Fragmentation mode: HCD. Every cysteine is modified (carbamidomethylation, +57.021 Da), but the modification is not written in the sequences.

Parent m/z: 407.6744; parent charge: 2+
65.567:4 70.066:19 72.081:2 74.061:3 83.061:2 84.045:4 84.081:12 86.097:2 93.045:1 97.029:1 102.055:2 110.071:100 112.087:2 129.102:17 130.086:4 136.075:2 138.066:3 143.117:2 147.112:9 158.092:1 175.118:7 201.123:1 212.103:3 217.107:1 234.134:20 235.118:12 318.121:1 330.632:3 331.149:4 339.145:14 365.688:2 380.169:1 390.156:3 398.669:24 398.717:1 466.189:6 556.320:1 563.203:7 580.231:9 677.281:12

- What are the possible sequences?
  HPNMCR
Probability correct: 90%

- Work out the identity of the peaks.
  175.118 = y_1; 466.189 = y_3; 580.231 = y_4; 677.281 = y_5; 339.145 = y_5^2+; 235.118 = b_2; 158.092 = y_1-NH3; 318.121 = y_2-NH3; 563.203 = y_4-NH3; 330.632 = y_5-NH3^2+; 217.107 = b_2-H2O; 331.149 = b_3-H2O; 398.669 = precursor-H2O^2+; 212.103 = PN internal; 70.066 = imm. P; 110.071 = imm. H; 112.087 = imm. R-NH3